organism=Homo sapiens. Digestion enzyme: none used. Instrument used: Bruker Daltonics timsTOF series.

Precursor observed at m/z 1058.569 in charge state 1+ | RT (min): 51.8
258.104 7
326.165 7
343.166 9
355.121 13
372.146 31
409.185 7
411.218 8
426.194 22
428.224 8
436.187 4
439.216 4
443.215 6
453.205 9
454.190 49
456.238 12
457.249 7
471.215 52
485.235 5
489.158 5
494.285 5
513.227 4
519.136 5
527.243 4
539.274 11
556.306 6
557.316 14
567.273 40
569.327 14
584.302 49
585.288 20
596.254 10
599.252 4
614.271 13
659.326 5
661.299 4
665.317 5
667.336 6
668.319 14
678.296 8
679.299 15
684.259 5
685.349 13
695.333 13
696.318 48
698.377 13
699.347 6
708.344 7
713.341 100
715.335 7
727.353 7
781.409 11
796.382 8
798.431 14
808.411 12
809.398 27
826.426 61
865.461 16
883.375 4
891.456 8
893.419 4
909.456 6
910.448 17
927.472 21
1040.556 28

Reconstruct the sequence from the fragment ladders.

Precursor: m/z 1058.569; charge: 1+; neutral mass: 1057.562 Da.

Reading from the N-terminal end, the b series starts at a proton (1.007):
b2 258.104: +257.097 = a gap (could be A + W, or E + Q, in either order)
b3 372.146: +114.042 = N
b4 471.215: +99.069 = V
b5 584.302: +113.087 = L/I
b6 713.341: +129.039 = E
b7 826.426: +113.085 = L/I
b8 927.472: +101.046 = T
MH+ - H2O - last b ion: 113.09 = L/I

The steps fix <gap 257.097>NVLELTL, where a mass stands for residues that they leave open. Each L may be isoleucine.

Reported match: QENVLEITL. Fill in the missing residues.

257.097 Da is QE, whose residues add up to 257.101.
Total: 1057.566 Da calculated, 1057.562 Da from the precursor.

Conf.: 0.99
Identified fragments: 258.10 b2 | 372.15 b3 | 471.22 b4 | 584.30 b5 | 713.34 b6 | 826.43 b7 | 927.47 b8 | 453.21 b4-H2O | 454.19 b4-NH3 | 567.27 b5-NH3 | 695.33 b6-H2O | 696.32 b6-NH3 | 808.41 b7-H2O | 809.40 b7-NH3 | 909.46 b8-H2O | 910.45 b8-NH3 | 443.22 a4 | 556.31 a5 | 685.35 a6 | 798.43 a7 | 1040.56 p-H2O | 456.24 int(ENVL) | 457.25 int(ENVL) M+1